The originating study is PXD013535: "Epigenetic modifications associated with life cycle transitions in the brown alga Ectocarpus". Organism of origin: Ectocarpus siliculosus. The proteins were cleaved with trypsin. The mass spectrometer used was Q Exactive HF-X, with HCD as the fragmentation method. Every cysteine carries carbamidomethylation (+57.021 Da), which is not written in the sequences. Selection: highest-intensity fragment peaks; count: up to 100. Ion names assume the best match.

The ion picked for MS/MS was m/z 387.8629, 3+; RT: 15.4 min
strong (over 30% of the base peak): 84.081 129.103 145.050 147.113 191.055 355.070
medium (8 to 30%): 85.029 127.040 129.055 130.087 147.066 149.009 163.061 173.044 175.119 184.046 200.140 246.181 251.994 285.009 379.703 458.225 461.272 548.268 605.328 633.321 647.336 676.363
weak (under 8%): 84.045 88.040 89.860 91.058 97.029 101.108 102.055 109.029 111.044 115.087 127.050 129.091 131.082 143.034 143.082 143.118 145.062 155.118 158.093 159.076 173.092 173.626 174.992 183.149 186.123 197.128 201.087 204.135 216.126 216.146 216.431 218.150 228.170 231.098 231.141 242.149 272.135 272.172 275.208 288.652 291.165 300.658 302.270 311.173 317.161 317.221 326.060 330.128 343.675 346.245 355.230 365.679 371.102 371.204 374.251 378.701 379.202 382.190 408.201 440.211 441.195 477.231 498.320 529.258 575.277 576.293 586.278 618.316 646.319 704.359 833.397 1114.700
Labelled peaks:
y1: 147.113
y2: 275.208
y3: 346.245
y3++: 173.626
y4: 461.272
y4++: 231.141
y5: 576.293
y5++: 288.652
y6: 633.321
y6++: 317.161
y7: 704.359
y8: 833.397
b2: 200.140
b4: 458.225
b5: 529.258
b6: 586.278
y1-H2O: 129.103
y1-NH3: 130.087
y7-H2O++: 343.675
y8-H2O++: 408.201
b3-H2O: 311.173
b4-H2O: 440.211
b4-NH3: 441.195
a1: 101.108
p-NH3+++: 382.190
Imm-E-H2O: 84.045
Imm-K-NH3: 84.081
Imm-D: 88.040
Imm-E: 102.055
Leading candidate: KAEEAGDDAKK, probability 99%
Modifications: none; Elemental formula: C47H80N14O20; Monoisotopic mass: 1160.5673 Da; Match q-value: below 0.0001; Precursor neutral mass: 1160.567 Da; Stretches of unproven order: K1-A2